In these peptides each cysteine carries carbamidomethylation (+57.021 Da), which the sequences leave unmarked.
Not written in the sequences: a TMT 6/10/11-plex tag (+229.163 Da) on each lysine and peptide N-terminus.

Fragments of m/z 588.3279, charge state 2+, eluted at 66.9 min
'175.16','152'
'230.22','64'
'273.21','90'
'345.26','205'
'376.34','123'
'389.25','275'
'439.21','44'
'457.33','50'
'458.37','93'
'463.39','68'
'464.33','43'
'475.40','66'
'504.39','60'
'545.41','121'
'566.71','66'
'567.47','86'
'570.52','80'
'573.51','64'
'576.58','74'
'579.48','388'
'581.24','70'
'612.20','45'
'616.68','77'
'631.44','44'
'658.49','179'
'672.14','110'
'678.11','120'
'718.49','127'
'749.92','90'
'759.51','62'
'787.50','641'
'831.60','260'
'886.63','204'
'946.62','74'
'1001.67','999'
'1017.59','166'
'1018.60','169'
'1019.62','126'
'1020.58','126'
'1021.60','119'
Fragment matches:
y1	175.16
y3	389.25
y5	631.44
y6	718.49
y7	831.60
b1	345.26
b2	458.37
b3	545.41
b4	658.49
b5	787.50
b6	886.63
b7	1001.67
y2-NH3	273.21
a5	759.51
parent-H2O++	579.48
Best candidate: DLSLEVDR - very strong, 99%
Modifications: only the fixed ones; Error: +1.4 ppm; Explained intensity: 64%; Source protein: E3 ubiquitin-protein ligase UBR5 (UBR5, O95071); Protein's organism: Homo sapiens; Measured neutral mass: 1174.641 Da

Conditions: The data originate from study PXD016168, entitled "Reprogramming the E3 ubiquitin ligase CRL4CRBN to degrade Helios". The sample was prepared from Homo sapiens. Conditions of this sample: run type: fraction series; strain: Jurkat; material: cells; health: T-cell acute lymphoblastic leukemia cell line; time: 4 hours; tmt channels: vehicle (DMSO) x3, ALV1 1 µM, ALV2 1 µM; fraction: 20. Peptides were generated by digestion with trypsin. Measured on Orbitrap Fusion Lumos (CID). Fragment masses are of low resolution, good to about 0.5 m/z.